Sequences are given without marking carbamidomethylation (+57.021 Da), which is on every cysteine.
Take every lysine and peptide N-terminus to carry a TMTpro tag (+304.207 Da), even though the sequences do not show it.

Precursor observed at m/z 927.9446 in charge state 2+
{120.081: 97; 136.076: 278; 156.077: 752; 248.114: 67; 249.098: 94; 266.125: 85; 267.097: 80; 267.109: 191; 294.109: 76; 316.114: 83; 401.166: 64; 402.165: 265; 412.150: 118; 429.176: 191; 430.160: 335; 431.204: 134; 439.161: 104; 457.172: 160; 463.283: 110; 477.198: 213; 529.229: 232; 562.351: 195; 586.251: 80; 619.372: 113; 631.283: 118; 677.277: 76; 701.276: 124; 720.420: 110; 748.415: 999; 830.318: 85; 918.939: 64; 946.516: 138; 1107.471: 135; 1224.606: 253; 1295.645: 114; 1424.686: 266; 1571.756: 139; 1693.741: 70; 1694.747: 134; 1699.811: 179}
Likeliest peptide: GTVGEPTYDAEFQH - very high
Formula: C76[13C]7H120N18[15N]2O28; Theoretical neutral mass: 1853.8756 Da; Share of listed intensity explained: 68%; Bond coverage: 10 of 13; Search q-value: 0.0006; Source protein: Cytoplasmic dynein 1 heavy chain 1 (Dync1h1, Q9JHU4); Residues: 3892-3905; Protein's organism: Mus musculus; Precursor neutral mass: 1853.875 Da; Cleavage: one end was not made by the enzyme; Residues whose order the peaks leave open: G1-T2, P6-T7, Y8-D9
Assignments:
{120.081: 97 (Imm-F); 136.076: 278 (Imm-Y); 156.077: 752 (y(1)); 248.114: 67 (unassigned); 249.098: 94 (unassigned); 266.125: 85 (y(2)-H2O); 267.097: 80 (unassigned); 267.109: 191 (y(2)-NH3); 294.109: 76 (unassigned); 316.114: 83 (DAE internal); 401.166: 64 (unassigned); 402.165: 265 (unassigned); 412.150: 118 (unassigned); 429.176: 191 (unassigned); 430.160: 335 (unassigned); 431.204: 134 (y(3)); 439.161: 104 (unassigned); 457.172: 160 (unassigned); 463.283: 110 (b(2)); 477.198: 213 (PTYD internal); 529.229: 232 (unassigned); 562.351: 195 (b(3)); 586.251: 80 (unassigned); 619.372: 113 (b(4)); 631.283: 118 (y(5)); 677.277: 76 (PTYDAE internal); 701.276: 124 (unassigned); 720.420: 110 (a(5)); 748.415: 999 (b(5)); 830.318: 85 (unassigned); 918.939: 64 (precursor-H2O^2); 946.516: 138 (b(7)); 1107.471: 135 (y(9)); 1224.606: 253 (b(9)); 1295.645: 114 (b(10)); 1424.686: 266 (b(11)); 1571.756: 139 (b(12)); 1693.741: 70 (unassigned); 1694.747: 134 (unassigned); 1699.811: 179 (b(13))}

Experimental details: The origin of the sample is Mus musculus. Conditions of this sample: extract: streptavidin-enriched biotinylated proteins; fraction: fraction 1. Peptides were produced with trypsin as the protease. Fragmentation by HCD.